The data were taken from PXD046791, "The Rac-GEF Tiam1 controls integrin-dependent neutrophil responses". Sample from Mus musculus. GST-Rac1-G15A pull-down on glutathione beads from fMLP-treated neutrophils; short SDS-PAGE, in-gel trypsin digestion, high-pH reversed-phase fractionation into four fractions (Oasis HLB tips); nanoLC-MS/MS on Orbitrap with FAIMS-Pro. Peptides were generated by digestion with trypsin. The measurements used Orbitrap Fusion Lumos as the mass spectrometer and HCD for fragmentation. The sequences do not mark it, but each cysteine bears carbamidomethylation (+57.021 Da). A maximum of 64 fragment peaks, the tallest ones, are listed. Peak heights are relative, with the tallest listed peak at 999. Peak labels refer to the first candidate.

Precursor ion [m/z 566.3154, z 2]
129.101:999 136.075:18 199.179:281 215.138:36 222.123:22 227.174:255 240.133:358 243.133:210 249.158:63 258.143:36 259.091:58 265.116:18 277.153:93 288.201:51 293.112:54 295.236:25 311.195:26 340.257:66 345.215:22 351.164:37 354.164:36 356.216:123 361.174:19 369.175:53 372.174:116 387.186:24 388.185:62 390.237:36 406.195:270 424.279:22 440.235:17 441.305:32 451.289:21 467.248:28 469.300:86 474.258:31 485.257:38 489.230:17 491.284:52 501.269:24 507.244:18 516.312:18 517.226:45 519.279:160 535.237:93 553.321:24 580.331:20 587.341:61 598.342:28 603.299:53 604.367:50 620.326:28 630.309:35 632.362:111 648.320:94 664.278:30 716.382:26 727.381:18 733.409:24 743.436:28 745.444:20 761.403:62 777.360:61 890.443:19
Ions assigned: no assignments
Putative peptide: unidentified